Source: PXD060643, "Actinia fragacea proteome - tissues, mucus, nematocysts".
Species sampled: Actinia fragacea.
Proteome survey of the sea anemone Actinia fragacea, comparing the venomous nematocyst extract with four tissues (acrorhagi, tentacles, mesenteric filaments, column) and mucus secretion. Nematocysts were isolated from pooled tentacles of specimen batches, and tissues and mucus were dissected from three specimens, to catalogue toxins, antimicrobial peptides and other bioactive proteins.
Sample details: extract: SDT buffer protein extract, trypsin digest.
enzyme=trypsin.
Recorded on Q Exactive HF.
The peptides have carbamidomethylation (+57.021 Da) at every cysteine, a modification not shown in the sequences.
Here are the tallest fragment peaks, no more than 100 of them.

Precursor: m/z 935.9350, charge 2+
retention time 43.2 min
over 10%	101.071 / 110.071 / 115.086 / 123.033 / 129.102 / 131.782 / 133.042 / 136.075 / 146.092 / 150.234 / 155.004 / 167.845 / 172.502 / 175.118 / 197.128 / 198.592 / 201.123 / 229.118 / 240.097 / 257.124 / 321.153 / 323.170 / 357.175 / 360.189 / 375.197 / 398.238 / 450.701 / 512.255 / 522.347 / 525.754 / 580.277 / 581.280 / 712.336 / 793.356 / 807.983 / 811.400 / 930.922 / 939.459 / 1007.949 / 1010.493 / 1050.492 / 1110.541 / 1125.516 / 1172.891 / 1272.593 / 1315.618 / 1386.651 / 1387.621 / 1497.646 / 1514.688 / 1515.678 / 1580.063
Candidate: DLQQNFDAQVAEHAER [almost certain]
Calculated mass: 1869.8606 Da; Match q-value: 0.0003; Measured neutral mass: 1869.855 Da; Order not shown by the fragments: D1-L2, Q4-N5, A11-E12, A14-E15
Assigned peaks: y1 +R at 175.118, y3 +AE at 375.197, y4 +H at 512.255, y6 +AE at 712.336, y7 +V at 811.400, y8 +Q at 939.459, y9 +A at 1010.493, y10 +D at 1125.516, y11 +F at 1272.593, y13 +QN at 1514.688, b2 +DL at 229.118, b3 +Q at 357.175, a2 at 201.123, int. QQ at 257.124, imm. Q at 101.071, imm. H at 110.071